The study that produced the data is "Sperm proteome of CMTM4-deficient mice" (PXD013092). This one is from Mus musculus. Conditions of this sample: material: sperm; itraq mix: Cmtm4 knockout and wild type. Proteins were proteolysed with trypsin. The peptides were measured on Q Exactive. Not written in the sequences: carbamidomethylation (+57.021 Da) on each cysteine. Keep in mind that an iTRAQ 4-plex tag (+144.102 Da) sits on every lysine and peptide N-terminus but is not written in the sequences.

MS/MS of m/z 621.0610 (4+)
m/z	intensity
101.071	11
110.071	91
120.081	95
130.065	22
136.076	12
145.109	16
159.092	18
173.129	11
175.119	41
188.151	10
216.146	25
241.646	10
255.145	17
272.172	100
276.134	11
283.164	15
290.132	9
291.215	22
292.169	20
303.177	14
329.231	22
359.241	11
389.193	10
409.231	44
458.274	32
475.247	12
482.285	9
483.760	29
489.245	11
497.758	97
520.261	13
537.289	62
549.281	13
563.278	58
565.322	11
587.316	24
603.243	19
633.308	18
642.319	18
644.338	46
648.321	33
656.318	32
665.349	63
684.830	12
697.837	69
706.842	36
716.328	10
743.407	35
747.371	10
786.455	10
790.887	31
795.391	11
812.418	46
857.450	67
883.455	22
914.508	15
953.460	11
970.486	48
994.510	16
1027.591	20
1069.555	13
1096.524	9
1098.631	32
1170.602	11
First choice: AIEEGVNHMWTVSAFQQHPR
Estimated confidence: 99%
Also possible: none
Molecular formula: C107[13C]3H165N32[15N]O31S | Monoisotopic mass: 2480.2141 Da | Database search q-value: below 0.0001 | Species: Mus musculus | Neutral mass: 2480.215 Da
What each peak is: 101.071 (imm Q) | 110.071 (imm H) | 120.081 (imm F) | 145.109 (tag ion) | 159.092 (imm W) | 175.119 (y1) | 188.151 (a1) | 216.146 (b1) | 255.145 (y2-NH3) | 272.172 (y2) | 276.134 (internal FQ) | 329.231 (b2) | 409.231 (y3) | 458.274 (b3) | 489.245 (b8-NH3²⁺) | 497.758 (b8²⁺) | 520.261 (y4-NH3) | 537.289 (y4) | 563.278 (b9²⁺) | 587.316 (b4) | 644.338 (b5) | 648.321 (y5-NH3) | 656.318 (b10²⁺) | 665.349 (y5) | 697.837 (b11-H2O²⁺) | 706.842 (b11²⁺) | 743.407 (b6) | 747.371 (b12-H2O²⁺) | 790.887 (b13-H2O²⁺) | 795.391 (y6-NH3) | 812.418 (y6) | 857.450 (b7) | 883.455 (y7) | 953.460 (y8-NH3) | 970.486 (y8) | 994.510 (b8) | 1069.555 (y9) | 1096.524 (b18-H2O²⁺) | 1170.602 (y10)